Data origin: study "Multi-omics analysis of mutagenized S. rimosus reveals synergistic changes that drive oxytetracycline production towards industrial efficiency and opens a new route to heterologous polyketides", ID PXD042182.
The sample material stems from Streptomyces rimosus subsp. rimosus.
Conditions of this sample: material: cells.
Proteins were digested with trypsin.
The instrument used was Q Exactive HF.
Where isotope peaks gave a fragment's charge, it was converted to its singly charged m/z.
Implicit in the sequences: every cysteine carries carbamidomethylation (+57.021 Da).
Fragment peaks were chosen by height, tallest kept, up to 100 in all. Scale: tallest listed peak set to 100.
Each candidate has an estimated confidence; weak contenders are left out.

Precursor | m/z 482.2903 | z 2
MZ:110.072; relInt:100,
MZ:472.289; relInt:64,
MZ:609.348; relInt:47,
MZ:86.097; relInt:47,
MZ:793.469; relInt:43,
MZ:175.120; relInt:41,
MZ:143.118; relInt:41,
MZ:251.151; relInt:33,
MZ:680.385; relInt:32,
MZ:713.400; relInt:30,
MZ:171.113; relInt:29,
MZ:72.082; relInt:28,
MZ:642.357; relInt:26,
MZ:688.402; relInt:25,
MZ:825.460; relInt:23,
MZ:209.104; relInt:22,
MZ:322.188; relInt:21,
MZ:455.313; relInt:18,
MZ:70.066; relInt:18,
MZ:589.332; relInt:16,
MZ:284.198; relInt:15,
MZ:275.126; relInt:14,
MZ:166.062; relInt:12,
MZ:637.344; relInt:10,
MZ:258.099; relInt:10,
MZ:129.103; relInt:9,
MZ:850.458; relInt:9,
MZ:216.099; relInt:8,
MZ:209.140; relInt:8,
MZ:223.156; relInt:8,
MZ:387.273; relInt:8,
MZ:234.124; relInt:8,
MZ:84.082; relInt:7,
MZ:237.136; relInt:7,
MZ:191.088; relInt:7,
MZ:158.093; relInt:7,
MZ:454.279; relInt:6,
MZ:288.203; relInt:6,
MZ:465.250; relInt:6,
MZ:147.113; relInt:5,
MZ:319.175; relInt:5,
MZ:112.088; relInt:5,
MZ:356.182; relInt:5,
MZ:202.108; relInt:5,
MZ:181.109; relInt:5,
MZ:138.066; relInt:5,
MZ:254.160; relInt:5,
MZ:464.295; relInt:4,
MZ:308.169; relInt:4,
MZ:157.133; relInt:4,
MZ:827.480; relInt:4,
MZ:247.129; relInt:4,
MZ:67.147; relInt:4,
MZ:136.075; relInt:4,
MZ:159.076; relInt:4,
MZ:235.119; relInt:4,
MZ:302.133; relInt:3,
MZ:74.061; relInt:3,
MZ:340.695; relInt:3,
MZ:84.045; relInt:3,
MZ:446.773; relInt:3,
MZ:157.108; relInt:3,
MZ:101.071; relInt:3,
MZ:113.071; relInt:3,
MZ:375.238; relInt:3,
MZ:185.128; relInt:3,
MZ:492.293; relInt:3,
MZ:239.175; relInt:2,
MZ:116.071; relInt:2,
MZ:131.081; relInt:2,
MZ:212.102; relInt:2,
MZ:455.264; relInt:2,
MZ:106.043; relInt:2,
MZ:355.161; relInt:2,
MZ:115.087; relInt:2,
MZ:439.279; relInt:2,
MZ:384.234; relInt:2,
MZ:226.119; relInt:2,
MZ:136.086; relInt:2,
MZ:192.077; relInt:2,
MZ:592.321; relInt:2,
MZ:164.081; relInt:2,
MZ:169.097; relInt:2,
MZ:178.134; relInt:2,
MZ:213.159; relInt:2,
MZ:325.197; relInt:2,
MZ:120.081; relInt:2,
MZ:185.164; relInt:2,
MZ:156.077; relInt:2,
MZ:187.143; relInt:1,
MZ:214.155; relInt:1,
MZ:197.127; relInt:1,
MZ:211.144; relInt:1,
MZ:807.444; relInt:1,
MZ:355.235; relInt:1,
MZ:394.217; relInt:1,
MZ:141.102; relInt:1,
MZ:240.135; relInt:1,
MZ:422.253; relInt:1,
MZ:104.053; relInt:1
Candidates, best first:
1. AVLAHPSLR (confidence 99%)
Modified residues: none
Elemental formula: C43H74N14O11
Calculated monoisotopic mass: 962.5661 Da
Precursor error: -0.1 ppm
Bonds covered: 8 of 8
Source protein: asparagine synthase (glutamine-hydrolyzing) (asnO2, A0ABY3YU25)
Protein positions: 167-175
Order not shown by the fragments: none
Fragment ions: P immonium = 70.066, V immonium = 72.082, L/I immonium = 86.097, H immonium = 110.072, R-NH3 immonium = 112.088, a2+ = 143.118, y1-H2O+ = 157.108, LA-CO internal = 157.133, y1-NH3+ = 158.093, b2+ = 171.113, y1+ = 175.120, AH-CO internal = 181.109, LA internal = 185.128, VL-CO internal = 185.164, AH internal = 209.104, VL internal = 213.159, HP internal = 235.119, b3+ = 284.198, y2+ = 288.203, LAH internal = 322.188, y6++ = 340.695, b4+ = 355.235, y3+ = 375.238, y8++ = 446.773, y4-H2O+ = 454.279, y4-NH3+ = 455.264, y4+ = 472.289, b5+ = 492.293, y5-NH3+ = 592.321, y5+ = 609.348, y6+ = 680.385, y7+ = 793.469